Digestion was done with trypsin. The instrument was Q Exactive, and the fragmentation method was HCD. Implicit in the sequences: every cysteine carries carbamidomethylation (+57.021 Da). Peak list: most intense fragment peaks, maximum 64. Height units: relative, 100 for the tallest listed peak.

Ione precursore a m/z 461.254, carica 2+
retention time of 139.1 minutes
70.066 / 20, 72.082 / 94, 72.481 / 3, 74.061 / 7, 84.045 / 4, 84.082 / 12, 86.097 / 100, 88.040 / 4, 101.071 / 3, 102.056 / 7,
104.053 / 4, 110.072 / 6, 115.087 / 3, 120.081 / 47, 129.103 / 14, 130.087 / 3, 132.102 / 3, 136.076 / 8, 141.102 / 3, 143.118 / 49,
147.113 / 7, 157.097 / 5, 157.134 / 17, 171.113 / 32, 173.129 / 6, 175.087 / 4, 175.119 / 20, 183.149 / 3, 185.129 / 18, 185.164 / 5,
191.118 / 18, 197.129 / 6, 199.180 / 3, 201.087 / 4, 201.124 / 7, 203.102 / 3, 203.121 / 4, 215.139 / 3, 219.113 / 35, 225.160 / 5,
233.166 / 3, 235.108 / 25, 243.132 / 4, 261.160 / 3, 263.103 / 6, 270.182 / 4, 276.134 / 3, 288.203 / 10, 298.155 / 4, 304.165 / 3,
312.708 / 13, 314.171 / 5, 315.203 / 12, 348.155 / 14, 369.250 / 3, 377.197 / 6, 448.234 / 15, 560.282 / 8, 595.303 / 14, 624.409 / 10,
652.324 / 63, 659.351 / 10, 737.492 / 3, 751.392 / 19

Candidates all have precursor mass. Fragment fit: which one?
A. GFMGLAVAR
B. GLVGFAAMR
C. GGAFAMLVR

The answer is B. b and y ions that find a matching peak: 1 for A, 9 for B and 1 for C.

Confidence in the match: high
Ions assigned:
imm V	72.08
imm L/I	86.10
imm M	104.05
imm F	120.08
internal-VG-CO	129.10
a2	143.12
internal-VG	157.10
b2	171.11
y1	175.12
internal-FA-CO	191.12
internal-FA	219.11
b3	270.18
internal-GFA	276.13
y5²⁺	298.16
internal-VGF	304.17
y3	377.20
y4	448.23
y5	595.30
y6	652.32
y7	751.39